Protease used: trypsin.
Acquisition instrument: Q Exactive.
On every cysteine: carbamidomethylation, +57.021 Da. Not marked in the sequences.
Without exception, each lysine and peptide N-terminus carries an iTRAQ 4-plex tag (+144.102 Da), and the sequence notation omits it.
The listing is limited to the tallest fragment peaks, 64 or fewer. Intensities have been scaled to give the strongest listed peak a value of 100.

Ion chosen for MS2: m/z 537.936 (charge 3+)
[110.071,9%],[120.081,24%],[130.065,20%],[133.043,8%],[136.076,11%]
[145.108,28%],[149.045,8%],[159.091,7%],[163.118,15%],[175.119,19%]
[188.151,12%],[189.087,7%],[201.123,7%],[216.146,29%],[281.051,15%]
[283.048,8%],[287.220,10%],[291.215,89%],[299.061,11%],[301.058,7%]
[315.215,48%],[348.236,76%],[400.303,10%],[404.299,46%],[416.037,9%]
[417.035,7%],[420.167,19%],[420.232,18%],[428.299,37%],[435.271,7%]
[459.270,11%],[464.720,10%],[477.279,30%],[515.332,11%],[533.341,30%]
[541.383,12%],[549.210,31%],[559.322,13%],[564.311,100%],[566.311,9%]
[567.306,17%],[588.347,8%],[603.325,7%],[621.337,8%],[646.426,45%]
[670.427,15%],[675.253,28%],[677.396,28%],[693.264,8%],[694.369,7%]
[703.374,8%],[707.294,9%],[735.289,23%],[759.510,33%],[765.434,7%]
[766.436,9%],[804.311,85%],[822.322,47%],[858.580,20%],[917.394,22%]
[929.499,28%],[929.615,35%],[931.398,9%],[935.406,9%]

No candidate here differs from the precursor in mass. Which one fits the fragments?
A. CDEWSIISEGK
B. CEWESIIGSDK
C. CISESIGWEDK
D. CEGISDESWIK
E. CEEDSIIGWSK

(A)
Per candidate, the matched b and y ions number 10 for A, 1 for B, 1 for C, 3 for D and 2 for E.

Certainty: confident
Matched peaks:
y1: 291.215
y2: 348.236
y3: 477.279
y4: 564.311
y5: 677.396
b2: 420.167
b3: 549.210
b4: 735.289
b5: 822.322
b6: 935.406
y3-18: 459.270
b5-18: 804.311
b6-18: 917.394
a4: 707.294
int SI: 201.123
immonium C(cam): 133.043
immonium W: 159.091
cleaved tag: 145.108